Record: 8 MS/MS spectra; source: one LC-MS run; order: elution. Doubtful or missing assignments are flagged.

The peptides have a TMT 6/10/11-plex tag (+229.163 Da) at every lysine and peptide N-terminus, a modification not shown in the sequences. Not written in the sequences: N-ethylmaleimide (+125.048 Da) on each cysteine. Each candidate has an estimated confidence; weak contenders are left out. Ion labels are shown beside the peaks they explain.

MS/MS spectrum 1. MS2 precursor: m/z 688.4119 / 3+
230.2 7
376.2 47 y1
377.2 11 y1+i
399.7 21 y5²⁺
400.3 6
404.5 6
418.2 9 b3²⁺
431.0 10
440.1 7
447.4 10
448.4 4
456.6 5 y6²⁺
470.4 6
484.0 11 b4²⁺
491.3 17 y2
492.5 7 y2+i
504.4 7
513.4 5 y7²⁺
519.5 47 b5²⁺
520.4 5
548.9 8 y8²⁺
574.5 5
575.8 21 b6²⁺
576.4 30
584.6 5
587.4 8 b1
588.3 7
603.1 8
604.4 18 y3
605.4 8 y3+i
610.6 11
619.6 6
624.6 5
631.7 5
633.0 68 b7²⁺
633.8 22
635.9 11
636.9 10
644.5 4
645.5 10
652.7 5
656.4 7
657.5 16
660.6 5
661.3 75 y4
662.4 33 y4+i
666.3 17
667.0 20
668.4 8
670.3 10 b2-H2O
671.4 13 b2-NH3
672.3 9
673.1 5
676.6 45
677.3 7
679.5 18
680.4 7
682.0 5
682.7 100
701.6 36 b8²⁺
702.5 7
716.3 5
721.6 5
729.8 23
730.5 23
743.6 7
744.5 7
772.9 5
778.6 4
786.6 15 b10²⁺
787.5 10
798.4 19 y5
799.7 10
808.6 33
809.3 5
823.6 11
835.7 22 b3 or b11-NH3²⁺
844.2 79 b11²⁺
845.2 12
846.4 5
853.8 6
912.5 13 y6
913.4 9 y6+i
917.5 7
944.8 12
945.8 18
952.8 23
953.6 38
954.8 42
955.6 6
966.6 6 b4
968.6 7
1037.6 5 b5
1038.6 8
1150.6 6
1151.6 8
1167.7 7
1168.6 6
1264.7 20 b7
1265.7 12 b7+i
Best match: KTFMALNHGLDK as its M+1 isotope - 0.99
Precursor neutral mass: 2062.214 Da (M+1 peak)

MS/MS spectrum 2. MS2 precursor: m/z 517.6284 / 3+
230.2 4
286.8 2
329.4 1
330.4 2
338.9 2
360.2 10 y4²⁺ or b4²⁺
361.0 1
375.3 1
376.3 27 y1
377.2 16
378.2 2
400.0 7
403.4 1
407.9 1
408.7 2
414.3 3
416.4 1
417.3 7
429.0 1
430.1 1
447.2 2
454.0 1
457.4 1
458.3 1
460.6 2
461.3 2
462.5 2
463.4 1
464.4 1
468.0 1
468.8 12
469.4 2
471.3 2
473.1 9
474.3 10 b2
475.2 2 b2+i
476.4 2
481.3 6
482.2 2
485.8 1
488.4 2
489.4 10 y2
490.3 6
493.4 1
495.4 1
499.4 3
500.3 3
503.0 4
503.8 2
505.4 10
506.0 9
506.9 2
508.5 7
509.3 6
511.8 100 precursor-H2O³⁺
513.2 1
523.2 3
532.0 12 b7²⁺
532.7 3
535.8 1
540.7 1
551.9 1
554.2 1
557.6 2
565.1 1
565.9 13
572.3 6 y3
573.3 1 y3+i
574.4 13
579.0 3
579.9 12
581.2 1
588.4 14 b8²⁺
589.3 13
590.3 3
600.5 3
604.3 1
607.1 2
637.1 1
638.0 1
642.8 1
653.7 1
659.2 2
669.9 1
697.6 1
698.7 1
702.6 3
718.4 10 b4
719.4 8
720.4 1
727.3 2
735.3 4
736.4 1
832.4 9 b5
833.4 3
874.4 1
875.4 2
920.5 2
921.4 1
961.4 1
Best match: FPDENFT[Dehydrated]LK - 0.90
Precursor neutral mass: 1549.863 Da

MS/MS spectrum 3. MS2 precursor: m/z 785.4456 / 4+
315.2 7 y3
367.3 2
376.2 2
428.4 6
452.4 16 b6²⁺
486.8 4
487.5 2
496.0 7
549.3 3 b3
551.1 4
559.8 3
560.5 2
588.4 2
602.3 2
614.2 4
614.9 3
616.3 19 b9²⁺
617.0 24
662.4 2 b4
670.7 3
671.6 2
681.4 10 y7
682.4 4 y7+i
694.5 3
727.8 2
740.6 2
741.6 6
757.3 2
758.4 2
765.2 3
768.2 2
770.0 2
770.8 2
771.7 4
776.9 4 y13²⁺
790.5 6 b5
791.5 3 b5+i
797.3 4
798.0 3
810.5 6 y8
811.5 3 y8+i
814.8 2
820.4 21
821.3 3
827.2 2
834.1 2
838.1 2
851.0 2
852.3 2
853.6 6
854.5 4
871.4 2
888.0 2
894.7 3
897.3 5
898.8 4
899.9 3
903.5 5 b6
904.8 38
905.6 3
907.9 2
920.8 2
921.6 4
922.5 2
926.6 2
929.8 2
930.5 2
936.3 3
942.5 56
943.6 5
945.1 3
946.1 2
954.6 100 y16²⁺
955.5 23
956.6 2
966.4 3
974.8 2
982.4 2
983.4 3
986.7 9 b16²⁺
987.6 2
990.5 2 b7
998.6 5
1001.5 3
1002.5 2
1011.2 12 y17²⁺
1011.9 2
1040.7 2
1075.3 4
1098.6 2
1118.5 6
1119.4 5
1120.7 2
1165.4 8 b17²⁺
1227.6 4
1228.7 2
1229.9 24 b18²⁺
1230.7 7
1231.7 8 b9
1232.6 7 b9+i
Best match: ATFLQISQIPQ[Deamidated]ENSAIKEPGVLPAQ - 0.55 or ATFLQISQIPQEN[Deamidated]SAIKEPGVLPAQ - 0.35
The site of the modification is ambiguous.
Precursor neutral mass: 3137.753 Da

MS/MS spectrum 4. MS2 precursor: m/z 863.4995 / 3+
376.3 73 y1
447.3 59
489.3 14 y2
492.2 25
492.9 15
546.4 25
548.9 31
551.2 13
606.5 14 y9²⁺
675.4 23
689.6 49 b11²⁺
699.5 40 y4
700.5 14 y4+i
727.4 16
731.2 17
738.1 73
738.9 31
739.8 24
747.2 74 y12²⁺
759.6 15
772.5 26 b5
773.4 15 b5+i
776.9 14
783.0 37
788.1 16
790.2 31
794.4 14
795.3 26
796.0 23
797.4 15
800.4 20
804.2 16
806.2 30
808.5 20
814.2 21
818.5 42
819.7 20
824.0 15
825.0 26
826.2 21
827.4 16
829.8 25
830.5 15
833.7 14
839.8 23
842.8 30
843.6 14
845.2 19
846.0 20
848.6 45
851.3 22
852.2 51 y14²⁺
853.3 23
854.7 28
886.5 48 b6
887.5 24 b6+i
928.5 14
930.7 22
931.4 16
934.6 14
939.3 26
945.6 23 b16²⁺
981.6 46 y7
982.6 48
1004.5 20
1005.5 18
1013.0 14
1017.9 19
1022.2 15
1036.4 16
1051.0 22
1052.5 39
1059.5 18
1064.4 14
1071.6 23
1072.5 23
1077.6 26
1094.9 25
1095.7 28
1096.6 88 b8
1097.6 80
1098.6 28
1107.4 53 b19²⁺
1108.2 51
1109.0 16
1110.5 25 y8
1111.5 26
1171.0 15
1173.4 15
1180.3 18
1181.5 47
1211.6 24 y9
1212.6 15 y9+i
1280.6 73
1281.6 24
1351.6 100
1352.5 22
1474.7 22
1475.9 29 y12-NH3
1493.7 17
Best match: NEVSLNPLPLATEE[Dehydrated]GNPLLK - 0.25 or NEVSLNPLPLATE[Dehydrated]EGNPLLK - 0.05 or another sequence or form - 0.70
The site of the modification is ambiguous.
Precursor neutral mass: 2587.477 Da

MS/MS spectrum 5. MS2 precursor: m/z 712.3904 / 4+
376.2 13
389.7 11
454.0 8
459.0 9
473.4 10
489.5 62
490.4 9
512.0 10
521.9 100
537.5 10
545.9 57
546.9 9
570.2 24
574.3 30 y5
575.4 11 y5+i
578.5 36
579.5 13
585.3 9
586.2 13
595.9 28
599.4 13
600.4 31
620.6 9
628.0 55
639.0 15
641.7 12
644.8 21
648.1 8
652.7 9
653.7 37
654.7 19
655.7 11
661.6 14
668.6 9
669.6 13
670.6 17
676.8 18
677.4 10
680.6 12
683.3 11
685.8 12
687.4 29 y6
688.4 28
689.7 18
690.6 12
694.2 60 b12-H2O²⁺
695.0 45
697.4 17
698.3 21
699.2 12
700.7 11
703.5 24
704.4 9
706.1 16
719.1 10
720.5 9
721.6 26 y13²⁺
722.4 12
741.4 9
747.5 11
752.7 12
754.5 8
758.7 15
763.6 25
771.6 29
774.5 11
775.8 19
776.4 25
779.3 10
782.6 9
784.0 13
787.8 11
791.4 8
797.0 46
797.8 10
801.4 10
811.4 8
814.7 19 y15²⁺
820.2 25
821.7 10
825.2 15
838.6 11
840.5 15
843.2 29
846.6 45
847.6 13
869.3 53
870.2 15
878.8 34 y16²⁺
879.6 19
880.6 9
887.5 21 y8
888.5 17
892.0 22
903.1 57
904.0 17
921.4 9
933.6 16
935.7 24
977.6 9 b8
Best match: GTATFAQALQSVPETQVSILDNGLR as its M+1 isotope - 0.55 or another sequence or form - 0.45
Precursor neutral mass: 2845.532 Da (M+1 peak)

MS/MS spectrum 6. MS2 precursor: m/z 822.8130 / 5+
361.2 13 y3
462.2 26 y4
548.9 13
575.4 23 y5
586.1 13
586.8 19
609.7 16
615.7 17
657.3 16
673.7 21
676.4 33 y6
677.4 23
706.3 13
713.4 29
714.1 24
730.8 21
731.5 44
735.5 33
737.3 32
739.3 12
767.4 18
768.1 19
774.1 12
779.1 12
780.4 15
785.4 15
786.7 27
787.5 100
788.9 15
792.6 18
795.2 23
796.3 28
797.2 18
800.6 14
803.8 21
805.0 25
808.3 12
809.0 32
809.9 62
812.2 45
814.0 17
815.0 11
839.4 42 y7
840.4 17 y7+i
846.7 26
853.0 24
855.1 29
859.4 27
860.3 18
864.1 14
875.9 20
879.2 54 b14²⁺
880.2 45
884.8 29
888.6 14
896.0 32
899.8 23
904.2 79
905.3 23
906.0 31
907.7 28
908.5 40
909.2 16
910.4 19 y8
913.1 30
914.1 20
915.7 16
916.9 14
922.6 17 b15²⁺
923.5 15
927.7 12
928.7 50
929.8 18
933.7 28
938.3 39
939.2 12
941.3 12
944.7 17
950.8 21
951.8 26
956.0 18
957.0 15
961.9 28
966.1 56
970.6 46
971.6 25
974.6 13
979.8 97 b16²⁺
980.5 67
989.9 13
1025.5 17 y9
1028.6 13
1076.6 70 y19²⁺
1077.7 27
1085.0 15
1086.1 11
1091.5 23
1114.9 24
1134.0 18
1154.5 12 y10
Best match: AMASINERPIIFALSNPTAQAECTAEDAYTLTEGR as its M+1 isotope - 0.70 or AMASINERPIIFALSN[Deamidated]PTAQAECTAEDAYTLTEGR - 0.10 or AMASIN[Deamidated]ERPIIFALSNPTAQAECTAEDAYTLTEGR - 0.10
Either deamidation, or the instrument picked a heavier isotope.
Precursor neutral mass: 4109.029 Da (M+1 peak)

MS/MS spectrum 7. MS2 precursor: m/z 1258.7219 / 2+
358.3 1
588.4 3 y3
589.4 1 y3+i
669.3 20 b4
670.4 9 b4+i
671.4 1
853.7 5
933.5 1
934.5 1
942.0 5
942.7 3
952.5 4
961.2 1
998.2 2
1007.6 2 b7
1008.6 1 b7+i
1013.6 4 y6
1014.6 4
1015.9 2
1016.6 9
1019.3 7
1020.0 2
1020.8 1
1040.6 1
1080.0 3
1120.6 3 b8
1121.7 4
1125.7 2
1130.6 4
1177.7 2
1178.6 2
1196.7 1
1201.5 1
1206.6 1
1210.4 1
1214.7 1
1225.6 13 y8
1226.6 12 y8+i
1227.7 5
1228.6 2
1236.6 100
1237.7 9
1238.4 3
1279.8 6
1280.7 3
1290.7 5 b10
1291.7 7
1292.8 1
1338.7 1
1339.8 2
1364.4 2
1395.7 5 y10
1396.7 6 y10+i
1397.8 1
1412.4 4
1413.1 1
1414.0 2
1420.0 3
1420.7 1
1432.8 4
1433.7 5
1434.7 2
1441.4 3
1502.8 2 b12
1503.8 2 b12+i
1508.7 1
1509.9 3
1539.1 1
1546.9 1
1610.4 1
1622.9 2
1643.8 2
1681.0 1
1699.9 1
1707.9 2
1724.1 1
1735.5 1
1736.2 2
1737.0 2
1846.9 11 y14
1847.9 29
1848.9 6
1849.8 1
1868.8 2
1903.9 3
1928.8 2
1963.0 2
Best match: QPVDPQLLGIPDYFDIVK as its M+1 isotope - 0.90
Precursor neutral mass: 2515.429 Da (M+1 peak)

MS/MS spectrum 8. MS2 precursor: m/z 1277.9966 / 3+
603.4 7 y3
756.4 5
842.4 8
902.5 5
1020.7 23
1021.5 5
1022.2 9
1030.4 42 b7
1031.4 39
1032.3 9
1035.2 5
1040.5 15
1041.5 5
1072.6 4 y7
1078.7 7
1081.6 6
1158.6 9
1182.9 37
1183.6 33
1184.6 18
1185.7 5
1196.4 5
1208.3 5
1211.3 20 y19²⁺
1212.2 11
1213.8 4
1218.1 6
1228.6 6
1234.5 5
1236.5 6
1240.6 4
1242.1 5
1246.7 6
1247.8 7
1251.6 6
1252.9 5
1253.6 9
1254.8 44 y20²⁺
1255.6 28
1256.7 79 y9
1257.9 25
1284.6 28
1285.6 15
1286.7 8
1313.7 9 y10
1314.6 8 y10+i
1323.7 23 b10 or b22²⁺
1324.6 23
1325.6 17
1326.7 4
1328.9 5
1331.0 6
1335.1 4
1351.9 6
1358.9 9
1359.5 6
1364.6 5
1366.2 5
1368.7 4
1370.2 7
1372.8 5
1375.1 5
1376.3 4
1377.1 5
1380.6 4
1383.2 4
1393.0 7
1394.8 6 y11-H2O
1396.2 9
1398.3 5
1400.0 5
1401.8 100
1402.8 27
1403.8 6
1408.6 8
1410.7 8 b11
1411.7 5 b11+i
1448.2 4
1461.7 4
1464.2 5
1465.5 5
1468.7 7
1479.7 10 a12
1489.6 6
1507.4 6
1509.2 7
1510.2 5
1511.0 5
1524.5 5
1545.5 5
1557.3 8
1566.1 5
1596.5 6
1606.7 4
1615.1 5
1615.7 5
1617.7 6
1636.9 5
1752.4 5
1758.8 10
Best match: SPPMEMQPPVSPQQSECNPVGALQELVVQK as its M+1 isotope - 0.45 or SPPMEMQPPVSPQQSECN[Deamidated]PVGALQELVVQK - 0.10 or SPPMEMQPPVSPQ[Deamidated]QSECNPVGALQELVVQK - 0.10 or SPPMEMQPPVSPQQ[Deamidated]SECNPVGALQELVVQK - 0.05 or another sequence or form - 0.30
Precursor neutral mass: 3830.968 Da (M+1 peak)

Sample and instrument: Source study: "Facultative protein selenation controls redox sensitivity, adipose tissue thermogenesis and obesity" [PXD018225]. Species of origin: Mus musculus. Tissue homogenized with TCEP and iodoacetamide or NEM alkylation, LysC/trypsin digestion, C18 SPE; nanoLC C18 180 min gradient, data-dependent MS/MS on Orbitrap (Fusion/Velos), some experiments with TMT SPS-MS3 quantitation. For digestion, trypsin was used. Peptides were fragmented with CID and the spectra were recorded on LTQ Orbitrap Velos. Expect fragment mass errors of up to 0.5 m/z.